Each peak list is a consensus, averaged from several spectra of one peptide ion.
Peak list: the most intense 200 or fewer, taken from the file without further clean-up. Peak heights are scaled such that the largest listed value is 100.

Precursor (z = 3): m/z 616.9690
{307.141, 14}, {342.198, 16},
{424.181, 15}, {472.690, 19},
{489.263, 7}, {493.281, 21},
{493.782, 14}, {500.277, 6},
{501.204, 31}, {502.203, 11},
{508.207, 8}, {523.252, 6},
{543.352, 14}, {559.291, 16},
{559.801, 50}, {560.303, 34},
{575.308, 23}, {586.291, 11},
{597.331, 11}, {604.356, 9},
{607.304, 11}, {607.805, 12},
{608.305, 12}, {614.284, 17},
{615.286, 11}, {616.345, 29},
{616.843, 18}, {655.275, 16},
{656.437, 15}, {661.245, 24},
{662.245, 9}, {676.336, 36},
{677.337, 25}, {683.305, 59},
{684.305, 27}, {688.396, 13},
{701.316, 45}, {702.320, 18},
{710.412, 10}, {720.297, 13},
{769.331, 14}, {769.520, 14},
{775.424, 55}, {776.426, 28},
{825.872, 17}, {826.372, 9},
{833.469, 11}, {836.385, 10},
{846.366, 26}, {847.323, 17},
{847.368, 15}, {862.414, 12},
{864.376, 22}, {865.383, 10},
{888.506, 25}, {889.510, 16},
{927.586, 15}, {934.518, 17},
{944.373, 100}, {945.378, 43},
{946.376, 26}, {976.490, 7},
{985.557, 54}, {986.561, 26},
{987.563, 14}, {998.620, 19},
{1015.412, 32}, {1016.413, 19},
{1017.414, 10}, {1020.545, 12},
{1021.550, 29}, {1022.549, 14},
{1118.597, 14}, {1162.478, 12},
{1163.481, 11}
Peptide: VVLVEFFAPWC(+57.02)GHC(+57.02)K
Assignment confidence: 99%
Mods: carbamidomethylation on C11 and carbamidomethylation on C14; Chemical formula: C87H125N21O20S2; Theoretical neutral mass: 1847.8851 Da; Bond coverage: 9 of 14; Stretches of unproven order: V4-E5, C11-H13, C14-K15
Assigned peaks: {"307.141": "y2", "342.198": "int(LVE)", "424.181": "int(EFF)", "472.690": "y7^2", "489.263": "int(LVEF)", "508.207": "y8^2", "523.252": "int(VEFF)", "655.275": "y10^2", "661.245": "y5", "662.245": "y5+i", "769.331": "y12^2", "825.872": "y13^2", "826.372": "y13^2+i", "847.323": "y6", "944.373": "y7", "945.378": "y7+i", "946.376": "y7+2i", "1015.412": "y8", "1016.413": "y8+i", "1017.414": "y8+2i", "1162.478": "y9", "1163.481": "y9+i"}

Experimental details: Biological source: Zea mays. The experiment used CID for fragmentation.